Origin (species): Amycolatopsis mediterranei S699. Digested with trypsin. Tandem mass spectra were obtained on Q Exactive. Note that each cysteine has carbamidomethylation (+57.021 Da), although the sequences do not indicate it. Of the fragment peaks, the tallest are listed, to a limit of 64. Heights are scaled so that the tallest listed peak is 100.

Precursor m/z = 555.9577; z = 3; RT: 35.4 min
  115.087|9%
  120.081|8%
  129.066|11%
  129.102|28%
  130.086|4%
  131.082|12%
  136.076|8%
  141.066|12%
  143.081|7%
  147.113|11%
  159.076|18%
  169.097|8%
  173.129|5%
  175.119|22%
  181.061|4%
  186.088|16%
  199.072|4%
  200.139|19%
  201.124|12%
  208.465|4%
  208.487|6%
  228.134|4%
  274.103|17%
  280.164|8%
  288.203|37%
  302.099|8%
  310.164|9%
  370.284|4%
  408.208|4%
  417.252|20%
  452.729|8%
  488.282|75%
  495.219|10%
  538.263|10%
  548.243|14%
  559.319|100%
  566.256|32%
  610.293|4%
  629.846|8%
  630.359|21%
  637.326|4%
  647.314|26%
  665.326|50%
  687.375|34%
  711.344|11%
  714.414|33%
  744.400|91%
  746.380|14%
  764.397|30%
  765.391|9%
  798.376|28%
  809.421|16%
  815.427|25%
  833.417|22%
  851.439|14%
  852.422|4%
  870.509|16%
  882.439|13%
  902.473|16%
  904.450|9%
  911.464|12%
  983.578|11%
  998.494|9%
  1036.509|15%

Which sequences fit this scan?
EVEHAVVSAGGAAAELR (0.99)

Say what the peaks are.
115.087: int AA-CO | 129.066: int AG | 131.082: int SA-CO | 141.066: int SA-H2O | 143.081: int AA | 159.076: int SA | 175.119: y1 | 186.088: int AGG | 201.124: a2 | 280.164: y5^2 | 288.203: y2 | 417.252: y3 | 452.729: b9-H2O^2 | 488.282: y4 | 495.219: b4 | 538.263: a5 | 548.243: b5-H2O | 559.319: y5 | 566.256: b5 | 630.359: y6 | 637.326: a6 | 647.314: b6-H2O | 665.326: b6 | 687.375: y7 | 744.400: y8 | 746.380: b16^2 | 764.397: b7 | 815.427: y9 | 833.417: b8-H2O | 851.439: b8 | 902.473: y10 | 904.450: b9-H2O | 1036.509: b11
Looks chimeric with: ISISTSGGSFR/2 at m/z 556.29, with 610.293: y6 | 711.344: y7 | 798.376: y8 | 911.464: y9 | 998.494: y10